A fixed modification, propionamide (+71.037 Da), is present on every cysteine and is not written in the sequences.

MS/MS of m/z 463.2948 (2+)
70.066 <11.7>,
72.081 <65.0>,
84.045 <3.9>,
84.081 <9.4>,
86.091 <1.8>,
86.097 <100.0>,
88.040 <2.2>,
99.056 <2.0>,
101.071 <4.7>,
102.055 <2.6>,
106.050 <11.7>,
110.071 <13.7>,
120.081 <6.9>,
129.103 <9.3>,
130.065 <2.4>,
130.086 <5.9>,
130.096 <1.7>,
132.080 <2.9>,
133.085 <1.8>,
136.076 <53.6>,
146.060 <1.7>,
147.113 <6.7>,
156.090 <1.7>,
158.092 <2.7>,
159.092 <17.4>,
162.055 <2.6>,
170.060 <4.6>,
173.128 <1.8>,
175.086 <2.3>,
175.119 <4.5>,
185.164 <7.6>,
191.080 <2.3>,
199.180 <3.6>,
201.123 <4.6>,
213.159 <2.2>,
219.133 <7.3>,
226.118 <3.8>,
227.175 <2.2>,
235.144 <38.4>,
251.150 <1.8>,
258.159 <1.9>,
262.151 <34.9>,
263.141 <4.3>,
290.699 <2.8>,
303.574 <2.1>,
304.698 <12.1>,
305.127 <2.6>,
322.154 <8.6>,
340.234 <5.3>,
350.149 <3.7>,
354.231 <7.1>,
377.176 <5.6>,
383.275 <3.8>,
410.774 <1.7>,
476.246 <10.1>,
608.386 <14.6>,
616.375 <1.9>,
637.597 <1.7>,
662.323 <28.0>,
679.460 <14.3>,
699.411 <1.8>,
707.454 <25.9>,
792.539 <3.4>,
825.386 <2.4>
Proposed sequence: ILRPQVLS
Match confidence: highly likely, 95%
Modified residues: none
Elemental formula: C42H76N12O11
Calculated monoisotopic mass: 924.5757 Da
Precursor error: -0.7 ppm
Matched intensity: 49%
Bonds covered: 5 of 7
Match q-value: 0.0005
From protein: Vacuolar protein sorting 13 homolog C (VPS13C, E1BPX1)
Position in protein: 3746-3753
Measured neutral mass: 924.575 Da
Order not shown by the fragments: P4-Q5
Assignments:
70.066 <11.7> (imm P),
72.081 <65.0> (imm V),
84.045 <3.9> (imm Q-NH3),
84.081 <9.4> (?),
86.091 <1.8> (?),
86.097 <100.0> (imm L/I),
88.040 <2.2> (y1-H2O),
99.056 <2.0> (?),
101.071 <4.7> (imm Q),
102.055 <2.6> (?),
106.050 <11.7> (y1),
110.071 <13.7> (?),
120.081 <6.9> (?),
129.103 <9.3> (?),
130.065 <2.4> (?),
130.086 <5.9> (?),
130.096 <1.7> (?),
132.080 <2.9> (?),
133.085 <1.8> (?),
136.076 <53.6> (?),
146.060 <1.7> (?),
147.113 <6.7> (?),
156.090 <1.7> (?),
158.092 <2.7> (?),
159.092 <17.4> (?),
162.055 <2.6> (?),
170.060 <4.6> (?),
173.128 <1.8> (?),
175.086 <2.3> (?),
175.119 <4.5> (?),
185.164 <7.6> (VL-CO internal),
191.080 <2.3> (?),
199.180 <3.6> (a2),
201.123 <4.6> (y2-H2O),
213.159 <2.2> (VL internal),
219.133 <7.3> (y2),
226.118 <3.8> (PQ internal),
227.175 <2.2> (b2),
235.144 <38.4> (?),
251.150 <1.8> (?),
258.159 <1.9> (?),
262.151 <34.9> (?),
263.141 <4.3> (?),
290.699 <2.8> (?),
303.574 <2.1> (?),
304.698 <12.1> (b5++),
305.127 <2.6> (?),
322.154 <8.6> (?),
340.234 <5.3> (?),
350.149 <3.7> (?),
354.231 <7.1> (b6++),
377.176 <5.6> (?),
383.275 <3.8> (b3),
410.774 <1.7> (b7++),
476.246 <10.1> (?),
608.386 <14.6> (b5),
616.375 <1.9> (?),
637.597 <1.7> (?),
662.323 <28.0> (?),
679.460 <14.3> (a6),
699.411 <1.8> (y6),
707.454 <25.9> (b6),
792.539 <3.4> (?),
825.386 <2.4> (?)
Likely also present: VYWVDSR, charge 2, m/z 462.73; its peaks: y1 175.119, y2 262.151, b2 263.141, y3 377.176, y4 476.246, y5 662.323, y6 825.386

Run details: Sample species: Bos taurus. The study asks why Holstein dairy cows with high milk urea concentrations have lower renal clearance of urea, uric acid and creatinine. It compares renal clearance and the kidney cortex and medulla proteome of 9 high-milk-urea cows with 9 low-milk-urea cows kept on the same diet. Recorded for this sample: strain: German Holstein; material: kidney cortex and medulla; medium: total mixed ration, 15% crude protein. Protein cleavage by trypsin. The instrument used was Q Exactive HF.